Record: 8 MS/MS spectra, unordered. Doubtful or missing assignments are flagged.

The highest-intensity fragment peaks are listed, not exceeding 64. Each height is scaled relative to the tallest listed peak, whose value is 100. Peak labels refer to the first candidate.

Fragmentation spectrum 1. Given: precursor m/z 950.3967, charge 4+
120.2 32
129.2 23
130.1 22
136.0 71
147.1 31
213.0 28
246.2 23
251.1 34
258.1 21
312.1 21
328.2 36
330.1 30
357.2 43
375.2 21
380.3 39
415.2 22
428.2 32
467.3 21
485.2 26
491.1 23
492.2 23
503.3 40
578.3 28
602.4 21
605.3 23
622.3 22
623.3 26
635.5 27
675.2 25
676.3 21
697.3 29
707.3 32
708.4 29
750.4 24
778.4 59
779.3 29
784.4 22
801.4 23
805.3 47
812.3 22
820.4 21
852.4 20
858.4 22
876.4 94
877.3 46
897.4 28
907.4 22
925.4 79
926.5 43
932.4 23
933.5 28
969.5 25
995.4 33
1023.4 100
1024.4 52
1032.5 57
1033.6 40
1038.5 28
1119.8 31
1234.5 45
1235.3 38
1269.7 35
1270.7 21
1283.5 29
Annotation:
- b8, 1023.4
- b7, 876.4
- b8-98, 925.4
- Y immonium, 136.0
- b7-98, 778.4
- y17-98^2+, 1032.5
- b8 M+1, 1024.4
- b6, 805.3
- b7 M+1, 877.3
- b8-98 M+1, 926.5
- y4, 503.3
- b3, 380.3
- y11, 1269.7
- b2, 251.1
- b6-98, 707.3
- F immonium, 120.2
- y1, 147.1
- y21^2+, 1283.5
- b7-98 M+1, 779.3
- b9-98, 1038.5
- b5-98, 578.3
- y11^2+, 635.5
- y1-18, 129.2
- y2, 246.2
- b7-18 or y7, 858.4
- y3, 375.2
- y5, 602.4
- y11 M+1, 1270.7
Interpretation: LHES(ph)EEAFIPDDSSQYRT(ph)PS(ph)PGEQQQVQEVK
Conf.: moderate
Alternatives: LHES(ph)EEAFIPDDSS(ph)QYRTPS(ph)PGEQQQVQEVK (very weak); LHES(ph)EEAFIPDDS(ph)SQYRTPS(ph)PGEQQQVQEVK (very weak); LHES(ph)EEAFIPDDSS(ph)QYRT(ph)PSPGEQQQVQEVK (very weak)
Same sequence; the site is what is uncertain.
Organism: Mus musculus

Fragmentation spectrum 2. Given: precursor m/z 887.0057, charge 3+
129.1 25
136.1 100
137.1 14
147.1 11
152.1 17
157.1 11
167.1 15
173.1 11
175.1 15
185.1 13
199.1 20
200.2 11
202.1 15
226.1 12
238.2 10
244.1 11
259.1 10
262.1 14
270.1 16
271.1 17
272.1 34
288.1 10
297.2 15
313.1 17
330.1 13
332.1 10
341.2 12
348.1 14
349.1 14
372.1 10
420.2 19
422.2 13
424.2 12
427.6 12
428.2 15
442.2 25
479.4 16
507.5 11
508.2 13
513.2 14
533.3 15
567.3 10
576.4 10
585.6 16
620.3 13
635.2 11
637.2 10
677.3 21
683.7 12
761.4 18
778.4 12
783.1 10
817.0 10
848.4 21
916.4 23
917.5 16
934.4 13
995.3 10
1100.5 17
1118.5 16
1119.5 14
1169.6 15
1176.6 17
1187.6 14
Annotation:
- b3-18^2+, 136.1
- b3-17, 272.1
- y7, 677.3
- y4, 420.2
- y8-17, 761.4
- b3-18, 271.1
- y5, 533.3
- y1, 175.1
- b2, 202.1
- y2, 262.1
- b2-17, 185.1
- y6, 620.3
- y8, 778.4
- y1-18, 157.1
- y2-18, 244.1
- b4-98, 372.1
- y3-17, 332.1
Interpretation: SNST(ph)ETLSPAKS(ph)PSS(ph)S(ph)TGSIASSR
Conf.: very weak
Alternatives: SNS(ph)TETLSPAKS(ph)PSS(ph)S(ph)TGSIASSR (very weak); SNST(ph)ETLS(ph)PAKSPSS(ph)S(ph)TGSIASSR (very weak); SNST(ph)ETLSPAKSPS(ph)S(ph)S(ph)TGSIASSR (very weak)
Same sequence; the site is what is uncertain.

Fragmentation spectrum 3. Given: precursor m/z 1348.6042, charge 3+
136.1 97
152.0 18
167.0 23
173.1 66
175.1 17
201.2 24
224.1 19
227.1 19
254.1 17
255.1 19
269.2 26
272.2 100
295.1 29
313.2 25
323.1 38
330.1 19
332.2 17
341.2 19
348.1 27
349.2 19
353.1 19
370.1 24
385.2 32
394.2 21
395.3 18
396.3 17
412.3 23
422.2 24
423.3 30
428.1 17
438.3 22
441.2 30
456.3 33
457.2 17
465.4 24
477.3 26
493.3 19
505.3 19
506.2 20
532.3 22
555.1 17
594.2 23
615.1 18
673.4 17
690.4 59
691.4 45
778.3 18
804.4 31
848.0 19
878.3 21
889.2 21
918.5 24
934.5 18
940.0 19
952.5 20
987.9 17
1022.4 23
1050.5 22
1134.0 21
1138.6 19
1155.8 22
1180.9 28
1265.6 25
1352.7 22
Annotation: -
Interpretation: unassigned

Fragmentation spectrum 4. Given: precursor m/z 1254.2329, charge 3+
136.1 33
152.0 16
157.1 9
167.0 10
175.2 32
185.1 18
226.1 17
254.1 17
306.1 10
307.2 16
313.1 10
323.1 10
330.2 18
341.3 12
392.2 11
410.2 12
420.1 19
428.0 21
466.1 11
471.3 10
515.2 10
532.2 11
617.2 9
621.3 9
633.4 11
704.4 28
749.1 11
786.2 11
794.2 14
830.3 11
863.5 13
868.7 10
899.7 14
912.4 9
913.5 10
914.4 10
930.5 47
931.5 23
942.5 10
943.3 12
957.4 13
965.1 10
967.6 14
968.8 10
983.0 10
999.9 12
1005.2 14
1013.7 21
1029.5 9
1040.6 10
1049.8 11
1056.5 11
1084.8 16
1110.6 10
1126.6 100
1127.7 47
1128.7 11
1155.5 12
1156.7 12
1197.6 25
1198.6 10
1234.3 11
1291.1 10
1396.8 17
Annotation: -
Interpretation: unidentified

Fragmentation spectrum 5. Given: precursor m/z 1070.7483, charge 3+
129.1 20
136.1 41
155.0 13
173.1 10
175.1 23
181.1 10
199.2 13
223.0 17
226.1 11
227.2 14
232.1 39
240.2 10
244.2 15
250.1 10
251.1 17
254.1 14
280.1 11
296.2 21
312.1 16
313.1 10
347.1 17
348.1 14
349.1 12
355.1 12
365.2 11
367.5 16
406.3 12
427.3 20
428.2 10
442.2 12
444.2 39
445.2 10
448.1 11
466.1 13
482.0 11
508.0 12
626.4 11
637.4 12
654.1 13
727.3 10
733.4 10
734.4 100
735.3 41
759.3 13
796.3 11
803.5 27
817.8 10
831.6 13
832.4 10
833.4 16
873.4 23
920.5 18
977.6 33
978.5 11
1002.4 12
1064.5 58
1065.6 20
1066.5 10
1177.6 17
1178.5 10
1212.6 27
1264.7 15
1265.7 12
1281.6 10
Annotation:
- y8, 734.4
- y12, 1064.5
- y8 M+1, 735.3
- y2, 232.1
- y11, 977.6
- y1, 175.1
- b7^2+, 427.3
- y12 M+1, 1065.6
- y10, 920.5
- y13, 1177.6
- y9, 833.4
- y14, 1264.7
- b2-18, 227.2
- y7, 637.4
- b4-98, 442.2
- y14 M+1, 1265.7
- b3-18, 355.1
- y4, 406.3
- y11 M+1, 978.5
- y13 M+1, 1178.5
Interpretation: EDKS(ph)PSEES(ph)TTTTS(ph)PESISGSVPSSGSSGR
Conf.: very weak
Alternatives: EDKS(ph)PSEEST(ph)TTTS(ph)PESISGSVPSSGSSGR (very weak); EDKS(ph)PSEESTTTT(ph)S(ph)PESISGSVPSSGSSGR (very weak); EDKS(ph)PSEESTT(ph)TTS(ph)PESISGSVPSSGSSGR (very weak)
Same sequence; the site is what is uncertain.

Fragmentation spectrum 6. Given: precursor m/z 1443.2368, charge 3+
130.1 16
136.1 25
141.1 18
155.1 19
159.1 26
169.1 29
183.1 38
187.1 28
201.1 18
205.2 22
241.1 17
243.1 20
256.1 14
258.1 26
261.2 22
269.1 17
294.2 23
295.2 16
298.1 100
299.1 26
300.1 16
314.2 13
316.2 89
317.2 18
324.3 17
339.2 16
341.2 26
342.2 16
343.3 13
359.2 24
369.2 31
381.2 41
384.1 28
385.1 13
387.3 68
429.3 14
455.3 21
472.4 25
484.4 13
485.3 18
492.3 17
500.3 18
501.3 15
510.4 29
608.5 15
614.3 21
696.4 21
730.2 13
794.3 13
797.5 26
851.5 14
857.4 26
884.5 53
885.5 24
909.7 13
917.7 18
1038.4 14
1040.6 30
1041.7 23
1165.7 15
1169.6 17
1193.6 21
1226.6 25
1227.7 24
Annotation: -
Interpretation: unknown

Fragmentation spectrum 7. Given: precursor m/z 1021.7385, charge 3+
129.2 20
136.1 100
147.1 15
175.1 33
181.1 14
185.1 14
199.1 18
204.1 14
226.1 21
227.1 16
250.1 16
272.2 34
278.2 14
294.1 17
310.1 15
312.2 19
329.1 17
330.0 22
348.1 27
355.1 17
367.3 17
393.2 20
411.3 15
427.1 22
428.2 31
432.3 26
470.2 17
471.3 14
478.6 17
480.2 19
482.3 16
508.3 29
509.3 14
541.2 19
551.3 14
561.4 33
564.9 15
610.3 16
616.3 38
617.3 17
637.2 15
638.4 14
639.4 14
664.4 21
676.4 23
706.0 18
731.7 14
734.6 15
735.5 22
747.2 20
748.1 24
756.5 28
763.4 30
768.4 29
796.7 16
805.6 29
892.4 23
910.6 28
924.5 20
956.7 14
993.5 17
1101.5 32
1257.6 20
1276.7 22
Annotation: -
Interpretation: no confident match

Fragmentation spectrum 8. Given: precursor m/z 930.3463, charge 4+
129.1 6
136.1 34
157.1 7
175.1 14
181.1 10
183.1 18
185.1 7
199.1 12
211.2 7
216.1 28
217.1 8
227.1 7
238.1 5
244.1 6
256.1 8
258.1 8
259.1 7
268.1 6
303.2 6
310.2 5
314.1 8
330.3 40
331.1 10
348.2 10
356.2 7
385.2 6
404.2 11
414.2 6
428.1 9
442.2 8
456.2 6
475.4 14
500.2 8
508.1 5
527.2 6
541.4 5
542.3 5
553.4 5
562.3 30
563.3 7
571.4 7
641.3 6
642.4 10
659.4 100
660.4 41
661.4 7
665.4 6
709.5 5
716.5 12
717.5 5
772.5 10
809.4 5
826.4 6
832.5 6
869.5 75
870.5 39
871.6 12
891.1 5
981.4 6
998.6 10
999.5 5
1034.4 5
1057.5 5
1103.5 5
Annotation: -
Interpretation: no reliable match

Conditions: Taxonomy: Mus musculus. Acquisition instrument: Orbitrap Fusion Lumos. The fragment scans are low resolution (about ±0.5 m/z).